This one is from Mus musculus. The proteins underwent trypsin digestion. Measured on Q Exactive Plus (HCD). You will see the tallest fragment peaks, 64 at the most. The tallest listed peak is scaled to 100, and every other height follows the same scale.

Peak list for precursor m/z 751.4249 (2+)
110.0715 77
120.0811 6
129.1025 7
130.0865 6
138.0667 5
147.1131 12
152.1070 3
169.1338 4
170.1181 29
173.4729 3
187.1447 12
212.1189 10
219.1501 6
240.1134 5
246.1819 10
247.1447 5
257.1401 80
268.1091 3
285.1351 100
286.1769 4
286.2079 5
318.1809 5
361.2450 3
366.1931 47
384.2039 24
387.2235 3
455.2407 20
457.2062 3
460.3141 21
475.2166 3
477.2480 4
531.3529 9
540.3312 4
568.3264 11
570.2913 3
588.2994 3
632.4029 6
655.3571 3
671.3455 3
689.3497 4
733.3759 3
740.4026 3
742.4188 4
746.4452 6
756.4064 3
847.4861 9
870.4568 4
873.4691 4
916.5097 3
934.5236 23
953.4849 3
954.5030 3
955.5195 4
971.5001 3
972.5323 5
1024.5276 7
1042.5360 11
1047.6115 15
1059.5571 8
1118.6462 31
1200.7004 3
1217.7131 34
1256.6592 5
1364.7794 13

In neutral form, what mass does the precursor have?
1500.835 Da, found by subtracting 1.00728 from the m/z and multiplying the difference by 2.

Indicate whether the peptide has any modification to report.
Yes. Modification(s): hydroxyisobutyrylation on K11.

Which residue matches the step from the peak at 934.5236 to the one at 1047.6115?
The difference is 113.0879, which corresponds to leucine or isoleucine (L/I), residue mass 113.0841.

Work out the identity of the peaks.
y1 +K at 147.1131, y2 +V at 246.1819, y3 +K[+86.0368] at 460.3141, y4 +A at 531.3529, y5 +T at 632.4029, y6 +N at 746.4452, y7 +T at 847.4861, y8 +S at 934.5236, y9 +L at 1047.6115, y10 +A at 1118.6462, y11 +V at 1217.7131, y12 +F at 1364.7794, b2 +HF at 285.1351, b3 +V at 384.2039, b4 +A at 455.2407, b5 +L at 568.3264, b6 +S at 655.3571, b7 +T at 756.4064, b8 +N at 870.4568, b9 +T at 971.5001, b10 +A at 1042.5360, b11 +K[+86.0368] at 1256.6592, y1-H2O at 129.1025, y1-NH3 at 130.0865, y8-H2O at 916.5097, b3-H2O at 366.1931, b9-H2O at 953.4849, b9-H2O(2+) at 477.2480, b10-H2O at 1024.5276, a2 at 257.1401, a5 at 540.3312, p-H2O(2+) at 742.4188, int(FV-CO) at 219.1501, int(FV) at 247.1447, int(AK[+86.0368]) at 286.1769, int(FVA) at 318.1809, int(TAK[+86.0368]) at 387.2235, immonium H at 110.0715, immonium F at 120.0811

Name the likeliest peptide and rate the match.
#1 HFVALSTNTAK[+86.0368]VK (confidence 90%)

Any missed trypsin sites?
No missed cleavages.

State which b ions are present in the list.
b2, b3, b4, b5, b6, b7, b8, b9, b10 and b11.